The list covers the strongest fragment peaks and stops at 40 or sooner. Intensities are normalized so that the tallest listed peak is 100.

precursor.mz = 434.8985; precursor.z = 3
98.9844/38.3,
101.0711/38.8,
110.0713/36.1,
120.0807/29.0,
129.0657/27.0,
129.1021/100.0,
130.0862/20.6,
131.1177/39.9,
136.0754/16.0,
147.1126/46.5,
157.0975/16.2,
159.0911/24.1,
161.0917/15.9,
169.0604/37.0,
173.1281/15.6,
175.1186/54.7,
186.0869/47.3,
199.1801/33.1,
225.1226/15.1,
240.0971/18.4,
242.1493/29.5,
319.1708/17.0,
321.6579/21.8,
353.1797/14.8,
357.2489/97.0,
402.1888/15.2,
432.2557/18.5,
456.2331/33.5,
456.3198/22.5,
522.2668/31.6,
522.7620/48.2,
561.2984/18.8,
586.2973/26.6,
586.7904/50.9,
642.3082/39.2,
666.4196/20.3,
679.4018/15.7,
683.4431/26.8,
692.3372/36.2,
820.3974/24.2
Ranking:
1. LQQLQMEKER (confident)
Modifications: none | Measured neutral mass: 1301.674 Da | Residues whose order the peaks leave open: L1-Q2, Q3-L4, K8-E9
Peak labels:
98.9844/38.3 <unknown>,
101.0711/38.8 <Q immonium>,
110.0713/36.1 <unknown>,
120.0807/29.0 <unknown>,
129.0657/27.0 <unknown>,
129.1021/100.0 <unknown>,
130.0862/20.6 <unknown>,
131.1177/39.9 <unknown>,
136.0754/16.0 <unknown>,
147.1126/46.5 <unknown>,
157.0975/16.2 <unknown>,
159.0911/24.1 <unknown>,
161.0917/15.9 <unknown>,
169.0604/37.0 <unknown>,
173.1281/15.6 <unknown>,
175.1186/54.7 <y1>,
186.0869/47.3 <unknown>,
199.1801/33.1 <unknown>,
225.1226/15.1 <b2-NH3>,
240.0971/18.4 <unknown>,
242.1493/29.5 <b2>,
319.1708/17.0 <unknown>,
321.6579/21.8 <unknown>,
353.1797/14.8 <b3-NH3>,
357.2489/97.0 <unknown>,
402.1888/15.2 <y6-NH3++>,
432.2557/18.5 <y3>,
456.2331/33.5 <unknown>,
456.3198/22.5 <unknown>,
522.2668/31.6 <y8-H2O++>,
522.7620/48.2 <y8-NH3++>,
561.2984/18.8 <y4>,
586.2973/26.6 <y9-H2O++>,
586.7904/50.9 <y9-NH3++>,
642.3082/39.2 <unknown>,
666.4196/20.3 <unknown>,
679.4018/15.7 <unknown>,
683.4431/26.8 <unknown>,
692.3372/36.2 <y5>,
820.3974/24.2 <y6>

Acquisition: Species in the dataset: Homo sapiens and Mus musculus. Proteins were digested with trypsin. Run on Q Exactive.